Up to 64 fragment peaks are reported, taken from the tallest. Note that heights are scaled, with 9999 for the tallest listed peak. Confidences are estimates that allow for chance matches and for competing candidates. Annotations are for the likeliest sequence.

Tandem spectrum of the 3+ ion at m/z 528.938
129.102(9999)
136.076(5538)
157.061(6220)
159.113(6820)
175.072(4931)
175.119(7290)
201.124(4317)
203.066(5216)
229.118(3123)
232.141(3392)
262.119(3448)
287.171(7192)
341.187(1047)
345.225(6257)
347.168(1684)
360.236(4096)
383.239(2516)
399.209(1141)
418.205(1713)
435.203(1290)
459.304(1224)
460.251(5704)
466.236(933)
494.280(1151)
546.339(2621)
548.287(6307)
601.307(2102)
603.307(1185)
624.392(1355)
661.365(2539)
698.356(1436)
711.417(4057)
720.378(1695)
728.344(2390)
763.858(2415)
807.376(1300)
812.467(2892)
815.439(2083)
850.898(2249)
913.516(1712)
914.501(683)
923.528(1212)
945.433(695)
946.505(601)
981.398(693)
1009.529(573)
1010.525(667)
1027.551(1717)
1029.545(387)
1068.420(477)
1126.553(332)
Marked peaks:
m/z 383.239: y3 +HVK
m/z 624.392: y5 +IQ
m/z 711.417: y6 +S
m/z 812.467: y7 +T
m/z 913.516: y8 +T
m/z 1027.551: y9 +N
m/z 203.066: b2 +SD
m/z 129.102: y1-H2O
m/z 494.280: y4-NH3
m/z 1009.529: y9-H2O
m/z 1010.525: y9-NH3
m/z 175.072: a2
Interpretation: SDLNQNTTSIQHVK (confidence 99%)
Calculated mass: 1583.7903 Da; Share of listed intensity explained: 26%; Bond coverage: 7 of 13; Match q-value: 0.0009; Protein's organism: Mus musculus; Neutral mass: 1583.792 Da

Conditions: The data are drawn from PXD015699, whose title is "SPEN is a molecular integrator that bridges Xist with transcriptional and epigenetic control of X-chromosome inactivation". The biological source of the sample is Mus musculus. The sample: material: nuclear extract; extract: GFP-trap immunoprecipitate. Enzyme used for proteolysis: trypsin. The spectra come from Q Exactive HF-X, and fragmentation was by HCD.